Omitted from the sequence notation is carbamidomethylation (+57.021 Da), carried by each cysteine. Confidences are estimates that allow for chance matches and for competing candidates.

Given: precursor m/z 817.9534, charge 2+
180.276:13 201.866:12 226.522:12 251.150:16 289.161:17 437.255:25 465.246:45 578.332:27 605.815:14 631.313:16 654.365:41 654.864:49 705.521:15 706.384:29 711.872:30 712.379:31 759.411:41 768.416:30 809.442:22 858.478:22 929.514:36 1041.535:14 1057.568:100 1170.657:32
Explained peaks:
* 289.16 = y3 +GGR
* 631.31 = y6 +ENV
* 759.41 = y7 +K
* 858.48 = y8 +V
* 929.51 = y9 +A
* 1057.57 = y10 +Q
* 1170.66 = y11 +I
* 654.37 = y12++ +H
* 711.87 = y13++ +D
* 768.42 = y14++ +I
* 465.25 = b4
* 578.33 = b5 +I
* 706.38 = b6 +Q
* 809.44 = precursor-NH3++
* 251.15 = HI internal
* 654.86 = y12++ isotope
* 712.38 = y13++ isotope
Best candidate: VIDHIQAVKENVGGR
Probability correct: 0.99
PTMs: none
Explained intensity: 85%
Cleavages seen: 10 of 14
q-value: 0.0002
Precursor neutral mass: 1633.892 Da
Stretches of unproven order: E10-V12, G13-R15

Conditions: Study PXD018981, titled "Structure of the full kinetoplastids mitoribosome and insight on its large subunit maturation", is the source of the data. Species in the dataset: Leishmania tarentolae and Trypanosoma cruzi cruzi. Protein digestion was performed with trypsin. The mass spectrometer used for acquisition was Q Exactive.